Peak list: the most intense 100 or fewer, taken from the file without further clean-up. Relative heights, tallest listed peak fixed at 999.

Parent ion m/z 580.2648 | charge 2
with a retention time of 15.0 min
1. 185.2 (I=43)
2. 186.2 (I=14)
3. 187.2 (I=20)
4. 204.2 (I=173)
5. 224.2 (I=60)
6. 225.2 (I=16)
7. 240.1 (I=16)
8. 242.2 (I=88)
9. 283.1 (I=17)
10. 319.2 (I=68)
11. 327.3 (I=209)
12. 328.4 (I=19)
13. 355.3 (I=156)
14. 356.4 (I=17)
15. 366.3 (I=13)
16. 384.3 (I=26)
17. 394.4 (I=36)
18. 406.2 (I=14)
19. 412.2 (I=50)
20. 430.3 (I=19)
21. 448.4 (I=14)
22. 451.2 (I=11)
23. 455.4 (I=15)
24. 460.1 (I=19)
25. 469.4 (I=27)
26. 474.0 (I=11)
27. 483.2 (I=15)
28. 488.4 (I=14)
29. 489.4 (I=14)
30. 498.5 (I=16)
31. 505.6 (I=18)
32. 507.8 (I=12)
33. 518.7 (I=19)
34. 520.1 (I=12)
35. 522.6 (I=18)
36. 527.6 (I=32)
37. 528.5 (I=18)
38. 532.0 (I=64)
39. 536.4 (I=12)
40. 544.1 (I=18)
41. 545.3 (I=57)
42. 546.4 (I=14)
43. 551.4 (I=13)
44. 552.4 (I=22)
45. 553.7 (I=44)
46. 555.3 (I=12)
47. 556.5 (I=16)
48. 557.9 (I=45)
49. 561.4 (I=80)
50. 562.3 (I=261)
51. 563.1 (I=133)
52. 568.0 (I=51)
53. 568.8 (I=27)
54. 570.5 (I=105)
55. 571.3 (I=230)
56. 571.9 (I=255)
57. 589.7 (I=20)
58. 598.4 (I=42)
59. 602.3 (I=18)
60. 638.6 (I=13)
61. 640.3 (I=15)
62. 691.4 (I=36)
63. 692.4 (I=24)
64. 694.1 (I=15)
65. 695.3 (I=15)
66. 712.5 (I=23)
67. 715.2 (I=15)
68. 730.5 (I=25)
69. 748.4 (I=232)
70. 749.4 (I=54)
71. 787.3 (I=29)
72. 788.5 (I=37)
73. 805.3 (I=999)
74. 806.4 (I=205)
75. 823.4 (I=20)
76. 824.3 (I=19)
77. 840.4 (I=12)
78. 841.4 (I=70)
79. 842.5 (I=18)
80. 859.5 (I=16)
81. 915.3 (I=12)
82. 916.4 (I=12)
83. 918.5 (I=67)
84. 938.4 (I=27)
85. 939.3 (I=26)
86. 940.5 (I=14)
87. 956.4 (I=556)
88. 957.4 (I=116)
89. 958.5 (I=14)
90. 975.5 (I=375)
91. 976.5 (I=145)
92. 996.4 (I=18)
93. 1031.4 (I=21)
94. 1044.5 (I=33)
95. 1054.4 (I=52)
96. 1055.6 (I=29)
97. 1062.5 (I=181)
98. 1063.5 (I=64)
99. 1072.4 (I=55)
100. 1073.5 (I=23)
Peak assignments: b(2) 185.2, y(2)-NH3 187.2, y(2) 204.2, b(3)-H2O 224.2, b(3) 242.2, y(3) 319.2, a(4) 327.3, b(4) 355.3, b(4) M+1 356.4, a(5) 384.3, b(5) 412.2, y(11)++ 532.0, y(5)-NH3 545.3, y(5)-NH3 M+1 546.4, y(5) 562.3, precursor-H2O++ 571.3, b(7) 598.4, y(6) 691.4, b(8) 712.5, y(7) 748.4, y(7) M+1 749.4, y(8)-H2O 787.3, y(8) 805.3, y(8) M+1 806.4, b(9)-H2O 823.4, b(9) 841.4, b(9) M+1 842.5, y(9) 918.5, b(10)-H2O 938.4, b(10) 956.4, b(10) M+1 957.4, y(10) 975.5, y(10) M+1 976.5, y(11)-H2O 1044.5, y(11) 1062.5, y(11) M+1 1063.5
Leading candidate: PSGLGGENEDGK, near certain, 99%
Mods: none
Chemical formula: C46H74N14O21
Monoisotopic mass: 1158.5153 Da
Error: -0.2 ppm
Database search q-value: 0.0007
Neutral mass: 1158.515 Da
Order taken from the database: G11-K12

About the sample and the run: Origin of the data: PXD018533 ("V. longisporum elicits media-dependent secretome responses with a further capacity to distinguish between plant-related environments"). Taxon: Verticillium longisporum. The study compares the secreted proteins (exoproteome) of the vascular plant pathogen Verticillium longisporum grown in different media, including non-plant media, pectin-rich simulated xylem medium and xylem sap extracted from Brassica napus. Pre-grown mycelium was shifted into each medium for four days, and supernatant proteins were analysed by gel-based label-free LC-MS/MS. Sample conditions: strain: Vl43; material: culture supernatant (exoproteome); medium: simulated xylem medium; time: 4 days in test medium after 4 days pre-culture. The peptides come from proteins digested with trypsin. Fragmentation: CID; instrument: LTQ Orbitrap Velos. Fragments were measured at unit resolution, so match them within 0.5 m/z.